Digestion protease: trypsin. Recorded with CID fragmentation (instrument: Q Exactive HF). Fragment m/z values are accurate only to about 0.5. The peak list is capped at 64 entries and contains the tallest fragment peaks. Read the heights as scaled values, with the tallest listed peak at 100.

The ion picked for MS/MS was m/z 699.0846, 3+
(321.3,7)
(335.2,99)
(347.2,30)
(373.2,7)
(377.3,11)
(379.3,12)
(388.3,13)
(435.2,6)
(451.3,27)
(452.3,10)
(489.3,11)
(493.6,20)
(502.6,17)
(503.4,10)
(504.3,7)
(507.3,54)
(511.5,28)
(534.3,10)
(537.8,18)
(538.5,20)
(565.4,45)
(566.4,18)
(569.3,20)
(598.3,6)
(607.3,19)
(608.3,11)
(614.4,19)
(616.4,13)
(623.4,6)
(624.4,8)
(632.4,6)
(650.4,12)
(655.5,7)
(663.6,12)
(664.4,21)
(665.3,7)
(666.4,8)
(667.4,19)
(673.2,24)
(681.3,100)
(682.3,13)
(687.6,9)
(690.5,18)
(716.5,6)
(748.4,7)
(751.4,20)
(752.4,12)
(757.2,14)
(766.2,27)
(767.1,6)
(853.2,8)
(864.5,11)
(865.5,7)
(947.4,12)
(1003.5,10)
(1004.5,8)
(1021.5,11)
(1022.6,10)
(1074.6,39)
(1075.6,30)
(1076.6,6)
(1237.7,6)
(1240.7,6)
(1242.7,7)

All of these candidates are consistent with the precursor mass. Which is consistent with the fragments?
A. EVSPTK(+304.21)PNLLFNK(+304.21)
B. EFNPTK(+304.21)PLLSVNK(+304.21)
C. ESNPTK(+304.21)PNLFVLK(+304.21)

The answer is B. Matched b and y ions per candidate: 3 for A, 15 for B and 4 for C.

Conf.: confident
Peak labels:
ion	m/z
b(3)-H2O	373.2
y(1)	451.3
y(1) isotope	452.3
y(6)^2+	489.3
b(6)^2+	511.5
y(7)^2+	537.8
y(2)	565.4
y(2) isotope	566.4
y(10)^3+	569.3
b(8)-H2O^2+ or y(11)^3+	607.3
b(8)^2+	616.4
y(3)	664.4
y(3) isotope	665.3
b(9)^2+	673.2
b(10)^2+	716.5
y(4)	751.4
y(4) isotope	752.4
b(11)^2+	766.2
y(10)^2+	853.2
y(5)	864.5
y(5) isotope	865.5
b(6)-H2O	1003.5
b(6)-H2O isotope	1004.5
b(6)	1021.5
y(7)	1074.6
y(7) isotope	1075.6